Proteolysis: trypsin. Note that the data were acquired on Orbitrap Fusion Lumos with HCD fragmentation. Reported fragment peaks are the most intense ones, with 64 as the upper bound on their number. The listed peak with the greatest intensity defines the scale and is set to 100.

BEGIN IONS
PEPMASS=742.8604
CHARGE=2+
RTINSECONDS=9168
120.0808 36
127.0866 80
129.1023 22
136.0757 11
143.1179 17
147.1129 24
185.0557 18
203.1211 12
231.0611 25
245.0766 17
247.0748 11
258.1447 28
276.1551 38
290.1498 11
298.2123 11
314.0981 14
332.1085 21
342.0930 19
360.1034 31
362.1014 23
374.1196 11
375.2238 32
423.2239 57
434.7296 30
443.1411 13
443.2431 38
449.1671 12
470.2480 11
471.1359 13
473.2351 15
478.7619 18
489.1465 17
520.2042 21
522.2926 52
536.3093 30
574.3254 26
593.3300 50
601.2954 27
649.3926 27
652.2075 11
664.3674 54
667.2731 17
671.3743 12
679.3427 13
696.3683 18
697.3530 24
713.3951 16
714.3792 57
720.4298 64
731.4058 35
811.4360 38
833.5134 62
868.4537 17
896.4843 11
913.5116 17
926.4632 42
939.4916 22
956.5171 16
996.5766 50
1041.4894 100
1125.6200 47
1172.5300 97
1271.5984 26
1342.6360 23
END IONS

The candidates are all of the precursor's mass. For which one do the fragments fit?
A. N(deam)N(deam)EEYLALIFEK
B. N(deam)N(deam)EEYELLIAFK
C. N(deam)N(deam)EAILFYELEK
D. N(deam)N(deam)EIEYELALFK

Candidate A. Count the b and y ions that match: 13 for A, 8 for B, 5 for C and 5 for D.

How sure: 99%
Fragment ions: y6 = 720.4298; y7 = 833.5134; y3 = 423.2239; y8 = 996.5766; y9 = 1125.6200; y2 = 276.1551; imm(F) = 120.0808; b3 = 360.1034; y4 = 536.3093; y2-H2O = 258.1447; y5 = 649.3926; b2 = 231.0611; y1 = 147.1129; y1-H2O = 129.1023; a3 = 332.1085; b3-H2O = 342.0930; b4 = 489.1465; b4-H2O = 471.1359; internal N(deam)EE = 374.1196; imm(Y) = 136.0757; b5 = 652.2075; internal LAL = 298.2123